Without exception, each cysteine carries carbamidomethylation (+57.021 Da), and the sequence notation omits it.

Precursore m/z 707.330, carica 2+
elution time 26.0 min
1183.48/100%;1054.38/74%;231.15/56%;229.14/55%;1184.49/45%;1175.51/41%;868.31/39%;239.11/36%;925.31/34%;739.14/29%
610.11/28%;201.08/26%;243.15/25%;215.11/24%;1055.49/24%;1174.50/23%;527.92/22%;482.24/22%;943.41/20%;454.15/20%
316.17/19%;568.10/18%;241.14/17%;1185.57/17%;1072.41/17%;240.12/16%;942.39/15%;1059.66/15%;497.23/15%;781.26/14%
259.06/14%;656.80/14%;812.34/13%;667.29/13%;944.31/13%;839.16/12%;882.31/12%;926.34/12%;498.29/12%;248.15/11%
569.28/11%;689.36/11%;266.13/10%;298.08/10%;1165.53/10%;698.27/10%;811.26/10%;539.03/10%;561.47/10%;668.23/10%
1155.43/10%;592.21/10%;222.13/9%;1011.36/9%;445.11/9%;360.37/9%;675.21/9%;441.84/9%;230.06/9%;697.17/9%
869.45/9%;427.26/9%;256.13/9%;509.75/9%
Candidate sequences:
#1 ATTAHQEEGEELV	99%
PTMs: none; Elemental formula: C58H92N16O25; Share of listed intensity explained: 43%; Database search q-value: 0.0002; Organism: Bacillus subtilis; Residues the ladder does not order: A1-H5, L12-V13
Peak assignments: 231.15 y2; 256.13 b3-H2O; 454.15 a5; 482.24 b5; 592.21 b6-H2O; 610.11 b6; 675.21 y6; 698.27 prec-H2O 2+; 739.14 b7; 868.31 b8; 869.45 b8 isotope; 925.31 b9; 926.34 b9 isotope; 1054.38 b10; 1055.49 b10 isotope; 1155.43 a11; 1183.48 b11; 1184.49 b11 isotope

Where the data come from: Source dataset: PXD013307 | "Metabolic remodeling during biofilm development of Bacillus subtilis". The analysed material came from Bacillus subtilis subsp. subtilis NCIB 3610 = ATCC 6051 = DSM 10. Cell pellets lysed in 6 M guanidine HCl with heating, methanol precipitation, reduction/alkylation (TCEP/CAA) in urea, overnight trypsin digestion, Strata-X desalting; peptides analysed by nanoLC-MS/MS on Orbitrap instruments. Recorded for this sample: strain: NCIB 3610; material: pellicle biofilm cells; time: 28 h. The protease here was trypsin. Acquired with HCD fragmentation. Fragments were measured at unit resolution, so match them within 0.5 m/z.